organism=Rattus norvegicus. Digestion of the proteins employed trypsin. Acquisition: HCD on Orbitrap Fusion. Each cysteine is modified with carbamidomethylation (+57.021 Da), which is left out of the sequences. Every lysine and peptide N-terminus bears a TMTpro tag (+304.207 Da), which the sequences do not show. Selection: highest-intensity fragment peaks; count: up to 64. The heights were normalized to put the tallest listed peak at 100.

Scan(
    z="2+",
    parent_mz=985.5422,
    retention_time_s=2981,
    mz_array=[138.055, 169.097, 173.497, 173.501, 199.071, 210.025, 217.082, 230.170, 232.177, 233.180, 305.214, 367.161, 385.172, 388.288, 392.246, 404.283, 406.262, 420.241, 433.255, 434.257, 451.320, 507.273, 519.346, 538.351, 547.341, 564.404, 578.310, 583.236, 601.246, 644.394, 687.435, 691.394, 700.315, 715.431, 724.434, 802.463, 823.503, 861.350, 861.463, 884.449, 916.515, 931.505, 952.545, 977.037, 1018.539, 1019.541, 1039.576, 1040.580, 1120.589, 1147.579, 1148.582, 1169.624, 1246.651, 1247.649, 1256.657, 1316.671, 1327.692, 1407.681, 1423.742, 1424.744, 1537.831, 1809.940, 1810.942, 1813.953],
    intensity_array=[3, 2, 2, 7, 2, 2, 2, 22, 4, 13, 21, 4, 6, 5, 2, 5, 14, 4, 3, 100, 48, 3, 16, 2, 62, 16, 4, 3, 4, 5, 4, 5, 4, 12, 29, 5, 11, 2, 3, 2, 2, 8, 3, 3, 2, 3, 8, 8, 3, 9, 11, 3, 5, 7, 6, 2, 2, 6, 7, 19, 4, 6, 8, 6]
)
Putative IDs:
1. ELPASESEVCIK (99%)
Modifications: only the fixed ones
Molecular formula: C73[13C]14H146N16[15N]4O28S
Precursor neutral mass: 1969.070 Da
Residues whose order the peaks leave open: none
Matched peaks:
451.320 → y1+
564.404 → y2+
724.434 → y3+
823.503 → y4+
952.545 → y5+
1039.576 → y6+
1423.742 → y10+
434.257 → b1+
547.341 → b2+
644.394 → b3+
715.431 → b4+
802.463 → b5+
931.505 → b6+
1018.539 → b7+
1147.579 → b8+
1246.651 → b9+
406.262 → a1+
519.346 → a2+
687.435 → a4+
977.037 → parent-NH3++
169.097 → int. PA
199.071 → int. SE-H2O
217.082 → int. SE
385.172 → int. PASE
601.246 → int. PASESE
305.214 → cleaved tag
1040.580 → y6+ isotope
1148.582 → b8+ isotope
1247.649 → b9+ isotope